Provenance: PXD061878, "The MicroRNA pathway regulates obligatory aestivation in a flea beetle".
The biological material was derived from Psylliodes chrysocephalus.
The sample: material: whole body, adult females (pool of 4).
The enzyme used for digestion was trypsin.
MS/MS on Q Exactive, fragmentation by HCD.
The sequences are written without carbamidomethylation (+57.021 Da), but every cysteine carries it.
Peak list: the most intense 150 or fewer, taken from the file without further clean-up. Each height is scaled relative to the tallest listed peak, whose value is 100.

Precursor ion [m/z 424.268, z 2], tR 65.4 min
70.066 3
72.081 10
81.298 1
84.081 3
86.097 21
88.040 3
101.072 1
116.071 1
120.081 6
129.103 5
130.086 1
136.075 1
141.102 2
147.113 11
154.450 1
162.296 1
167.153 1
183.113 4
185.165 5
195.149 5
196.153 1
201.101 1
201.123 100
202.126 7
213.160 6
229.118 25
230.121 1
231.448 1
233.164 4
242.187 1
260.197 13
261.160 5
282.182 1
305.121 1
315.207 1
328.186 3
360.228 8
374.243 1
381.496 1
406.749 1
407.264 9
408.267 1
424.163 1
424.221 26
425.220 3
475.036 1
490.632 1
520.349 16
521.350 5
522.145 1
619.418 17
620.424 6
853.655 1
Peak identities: y1 +K 147.113, y2 +L 260.197, y3 +F 407.264, y4 +L 520.349, y5 +V 619.418, b2 +DL 229.118, b3 +V 328.186, y1-H2O 129.103, y1-NH3 130.086, y2-H2O 242.187, a1 88.040, a2 201.123, LV-CO internal 185.165, LV internal 213.160, LF-CO internal 233.164, LF internal 261.160, VLF internal 360.228, LFL internal 374.243, immonium V 72.081, immonium K-NH3 84.081, immonium L/I 86.097, immonium F 120.081, a2 isotope 202.126, b2 isotope 230.121, y3 isotope 408.267, y4 isotope 521.350, y5 isotope 620.424
Sequence: DLVLFLK
Probability: 0.99
Theoretical neutral mass: 846.5215 Da
Explained intensity: 83%
Bonds covered: 5 of 6
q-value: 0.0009
Protein: Serine/threonine-protein phosphatase 4 regulatory subunit 3 (PSYICH_LOCUS11204, A0A9P0D3S6)
Residues: 332-338
Observed mass: 846.521 Da